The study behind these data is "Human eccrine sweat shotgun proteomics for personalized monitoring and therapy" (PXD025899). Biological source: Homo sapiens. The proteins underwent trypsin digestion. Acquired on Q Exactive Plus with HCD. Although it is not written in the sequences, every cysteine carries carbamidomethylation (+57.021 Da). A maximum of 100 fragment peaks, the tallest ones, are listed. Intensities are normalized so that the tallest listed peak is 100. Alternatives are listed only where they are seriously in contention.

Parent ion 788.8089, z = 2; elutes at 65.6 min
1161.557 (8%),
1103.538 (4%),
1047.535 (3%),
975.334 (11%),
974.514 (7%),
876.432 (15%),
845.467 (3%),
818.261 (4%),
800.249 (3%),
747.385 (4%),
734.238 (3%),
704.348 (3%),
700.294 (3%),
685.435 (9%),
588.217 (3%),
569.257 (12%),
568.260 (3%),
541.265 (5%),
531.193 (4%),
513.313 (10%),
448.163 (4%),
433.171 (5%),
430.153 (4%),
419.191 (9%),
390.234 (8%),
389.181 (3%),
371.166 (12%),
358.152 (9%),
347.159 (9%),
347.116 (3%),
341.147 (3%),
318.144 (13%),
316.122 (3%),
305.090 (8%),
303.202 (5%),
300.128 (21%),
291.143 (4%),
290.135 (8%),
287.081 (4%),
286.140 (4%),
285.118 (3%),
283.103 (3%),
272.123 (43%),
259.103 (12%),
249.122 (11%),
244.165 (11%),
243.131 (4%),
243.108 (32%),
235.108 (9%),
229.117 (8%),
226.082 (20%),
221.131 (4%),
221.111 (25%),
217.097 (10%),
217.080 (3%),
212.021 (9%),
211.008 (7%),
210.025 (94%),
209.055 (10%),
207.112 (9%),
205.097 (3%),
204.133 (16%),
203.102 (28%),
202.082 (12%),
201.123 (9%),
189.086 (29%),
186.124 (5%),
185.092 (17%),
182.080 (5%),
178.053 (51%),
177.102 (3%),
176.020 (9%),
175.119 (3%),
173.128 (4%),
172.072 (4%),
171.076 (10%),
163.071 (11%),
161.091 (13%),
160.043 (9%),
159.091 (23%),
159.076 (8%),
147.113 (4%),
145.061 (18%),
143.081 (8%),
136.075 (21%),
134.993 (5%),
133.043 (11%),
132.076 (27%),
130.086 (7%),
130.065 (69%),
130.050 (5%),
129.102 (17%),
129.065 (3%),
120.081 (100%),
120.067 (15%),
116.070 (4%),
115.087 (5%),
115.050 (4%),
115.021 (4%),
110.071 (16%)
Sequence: NQGACGSCWTFSTT, 99%
Monoisotopic mass: 1575.6082 Da; Intensity explained: 27%; Bonds covered: 7 of 13; Source protein: Pro-cathepsin H (CTSH, P09668); Residues: 134-147; Cleavage: one end was not made by the enzyme; Residues the ladder does not order: N1-Q2, S7-S12
Ion assignments: 120.067 y1, 120.081 imm(F), 133.043 imm(C(cam)), 159.091 imm(W), 203.102 y2-H2O, 221.111 y2, 226.082 b2-NH3, 243.108 b2, 283.103 b3-NH3, 287.081 int. CGS-H2O, 290.135 y3-H2O, 300.128 b3, 305.090 int. CGS, 371.166 b4, 430.153 int. CWT-H2O, 448.163 int. CWT, 531.193 b5, 588.217 b6, 818.261 b8-NH3